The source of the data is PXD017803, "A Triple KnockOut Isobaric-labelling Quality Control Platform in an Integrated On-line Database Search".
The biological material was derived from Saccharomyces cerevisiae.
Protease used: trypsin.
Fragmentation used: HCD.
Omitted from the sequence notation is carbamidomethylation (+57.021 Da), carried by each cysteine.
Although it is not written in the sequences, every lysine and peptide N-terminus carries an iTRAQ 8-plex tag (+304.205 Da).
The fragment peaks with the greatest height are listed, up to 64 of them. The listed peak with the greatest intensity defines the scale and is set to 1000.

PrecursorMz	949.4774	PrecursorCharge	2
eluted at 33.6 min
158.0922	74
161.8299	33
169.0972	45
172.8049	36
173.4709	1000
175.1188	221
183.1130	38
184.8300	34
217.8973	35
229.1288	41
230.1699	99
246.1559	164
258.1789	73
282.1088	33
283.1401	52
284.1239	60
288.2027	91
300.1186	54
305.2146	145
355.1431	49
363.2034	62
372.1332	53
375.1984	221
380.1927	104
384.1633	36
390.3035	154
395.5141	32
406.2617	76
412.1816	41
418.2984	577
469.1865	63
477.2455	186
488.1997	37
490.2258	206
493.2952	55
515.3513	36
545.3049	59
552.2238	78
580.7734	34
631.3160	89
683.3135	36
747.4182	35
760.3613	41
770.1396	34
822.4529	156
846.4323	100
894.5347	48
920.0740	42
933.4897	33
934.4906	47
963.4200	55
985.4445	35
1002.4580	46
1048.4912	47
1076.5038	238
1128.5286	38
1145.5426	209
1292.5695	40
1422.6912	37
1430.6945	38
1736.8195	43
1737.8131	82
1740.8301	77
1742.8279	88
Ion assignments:
ion	m/z
y1+	175.12
y2+	246.16
y3+	375.20
y4+	490.23
y8+	963.42
y9+	1076.50
y11+	1292.57
b1+	406.26
b2+	493.30
b5+	822.45
y1-NH3+	158.09
y2-NH3+	229.13
intact tag	305.21
Rank 1: TSITDILNMDDEAR (confidence 0.99)
Modifications: only the fixed ones; Formula: C71[13C]7H132N21[15N]O30S; Monoisotopic mass: 1896.9406 Da; Explained intensity: 27%; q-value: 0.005; Source protein: Something about silencing protein 10 (SAS10, Q12136); Position in protein: 196-209; Observed mass: 1896.940 Da; Residues whose order the peaks leave open: T4-D5, L7-D10